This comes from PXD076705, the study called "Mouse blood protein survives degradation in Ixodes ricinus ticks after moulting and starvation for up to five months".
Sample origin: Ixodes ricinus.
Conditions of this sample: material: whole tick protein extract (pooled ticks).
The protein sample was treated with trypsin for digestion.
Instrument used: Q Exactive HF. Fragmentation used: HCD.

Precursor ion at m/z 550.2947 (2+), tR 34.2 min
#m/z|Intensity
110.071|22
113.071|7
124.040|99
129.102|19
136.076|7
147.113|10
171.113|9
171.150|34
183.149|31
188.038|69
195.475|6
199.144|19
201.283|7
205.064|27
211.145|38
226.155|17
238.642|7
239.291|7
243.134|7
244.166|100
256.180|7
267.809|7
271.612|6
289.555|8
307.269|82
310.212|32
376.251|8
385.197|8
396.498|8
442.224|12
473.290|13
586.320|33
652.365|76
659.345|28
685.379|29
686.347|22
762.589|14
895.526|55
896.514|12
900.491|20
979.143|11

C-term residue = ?
K, lysine.

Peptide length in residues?
Residues: 11.

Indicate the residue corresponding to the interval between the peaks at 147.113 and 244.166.
The spacing of 97.053 matches proline (P), whose residue mass is 97.053.

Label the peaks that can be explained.
129.102 = y1-H2O; 147.113 = y1; 205.064 = b2; 226.155 = y2-H2O; 244.166 = y2; 310.212 = int PLV; 586.320 = y6; 895.526 = y9

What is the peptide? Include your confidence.
GM(+15.99)PLVLGGDPK, confident

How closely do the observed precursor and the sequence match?
Calculation gives m/z 550.2944, hence an error of +0.5 ppm.

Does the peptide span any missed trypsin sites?
Zero.

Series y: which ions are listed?
y1, y2, y6 and y9.

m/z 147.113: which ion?
The m/z 147.113 peak is y1, meaning the last residue (K), charge 1+.